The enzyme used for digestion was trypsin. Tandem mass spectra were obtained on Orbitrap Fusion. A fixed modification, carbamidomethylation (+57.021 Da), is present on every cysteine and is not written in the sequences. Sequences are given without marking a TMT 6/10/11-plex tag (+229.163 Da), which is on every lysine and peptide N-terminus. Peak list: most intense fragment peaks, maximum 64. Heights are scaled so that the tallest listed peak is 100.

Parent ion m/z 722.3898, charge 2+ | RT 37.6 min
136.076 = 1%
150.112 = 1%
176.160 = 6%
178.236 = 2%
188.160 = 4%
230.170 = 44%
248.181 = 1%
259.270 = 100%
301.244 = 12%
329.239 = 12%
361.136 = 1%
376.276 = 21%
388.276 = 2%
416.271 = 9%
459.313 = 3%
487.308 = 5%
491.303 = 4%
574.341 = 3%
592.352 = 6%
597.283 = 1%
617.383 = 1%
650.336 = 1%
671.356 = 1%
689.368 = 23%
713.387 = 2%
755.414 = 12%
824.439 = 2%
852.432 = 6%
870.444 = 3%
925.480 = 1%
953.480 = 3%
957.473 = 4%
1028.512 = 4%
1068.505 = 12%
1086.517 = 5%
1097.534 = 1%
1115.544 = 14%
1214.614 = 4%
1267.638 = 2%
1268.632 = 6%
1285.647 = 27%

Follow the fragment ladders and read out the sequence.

Precursor m/z 722.3898, charge 2+, neutral mass 1442.765 Da.

Stepping through the y ions from the C-terminus, beginning from water plus a proton (19.018):
y1 376.276: +357.258 = K(+229.16)
y2 491.303: +115.027 = D
y3 592.352: +101.049 = T
y4 755.414: +163.062 = Y
y5 870.444: +115.030 = D
y6 957.473: +87.029 = S
y7 1028.512: +71.039 = A
y8 1115.544: +87.032 = S
End of the y ladder to MH+: 328.23 = V with the terminal +229.16

b series | from N-terminus | start H+ (1.007):
b1 329.239: +328.232 = V with the terminal +229.16
b2 416.271: +87.032 = S
b3 487.308: +71.037 = A
b4 574.341: +87.033 = S
b5 689.368: +115.027 = D
b6 852.432: +163.064 = Y
b7 953.480: +101.048 = T
b8 1068.505: +115.025 = D
Gap between the last b ion and the whole peptide (MH+, less water): 357.26 = K(+229.16)

Matched to VSASDYTDK, 1442.766 Da calc.

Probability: 99%
Ions assigned: y1 376.28 | y2 491.30 | y3 592.35 | y4 755.41 | y5 870.44 | y6 957.47 | y7 1028.51 | y8 1115.54 | b1 329.24 | b2 416.27 | b3 487.31 | b4 574.34 | b5 689.37 | b6 852.43 | b7 953.48 | b8 1068.51 | y8-H2O 1097.53 | b5-H2O 671.36 | a1 301.24 | a2 388.28 | a3 459.31 | a6 824.44 | a7 925.48 | prec-H2O^2 713.39 | internal SASD 361.14 | Imm-Y 136.08 | cleaved tag 230.17